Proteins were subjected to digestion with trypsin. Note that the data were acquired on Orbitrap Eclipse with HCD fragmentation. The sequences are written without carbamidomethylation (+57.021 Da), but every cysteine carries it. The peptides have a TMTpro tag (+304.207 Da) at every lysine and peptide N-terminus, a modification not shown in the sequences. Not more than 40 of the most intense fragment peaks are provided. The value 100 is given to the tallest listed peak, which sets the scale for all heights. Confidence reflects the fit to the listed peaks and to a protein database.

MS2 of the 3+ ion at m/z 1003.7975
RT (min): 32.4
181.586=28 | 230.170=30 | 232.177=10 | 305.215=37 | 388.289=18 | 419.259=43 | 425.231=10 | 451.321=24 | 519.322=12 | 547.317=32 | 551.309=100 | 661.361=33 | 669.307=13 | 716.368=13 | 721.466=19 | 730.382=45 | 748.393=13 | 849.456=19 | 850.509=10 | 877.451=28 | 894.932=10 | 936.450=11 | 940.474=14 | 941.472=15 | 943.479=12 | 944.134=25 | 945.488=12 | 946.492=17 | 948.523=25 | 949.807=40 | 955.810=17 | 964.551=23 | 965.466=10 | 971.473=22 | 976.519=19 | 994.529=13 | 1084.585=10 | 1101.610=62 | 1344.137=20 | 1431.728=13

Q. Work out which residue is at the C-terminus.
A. The residue is lysine (K).

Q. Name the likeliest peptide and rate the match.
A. NQNS(ph)FVM(ox)NNETNDHNENRK (98%)

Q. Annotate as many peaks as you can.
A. 305.22 intact tag; 419.26 b(1); 451.32 y(1); 519.32 a(2); 547.32 b(2); 551.31 y(6)^2; 661.36 b(3); 716.37 y(9)^2; 721.47 y(3); 730.38 b(4)-H3PO4; 850.51 y(4); 877.45 b(5)-H3PO4; 894.93 y(12)^2; 964.55 y(5); 976.52 b(6)-H3PO4; 1084.59 y(6)-NH3; 1101.61 y(6); 1431.73 y(9)

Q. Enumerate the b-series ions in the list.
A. b1, b2 and b3.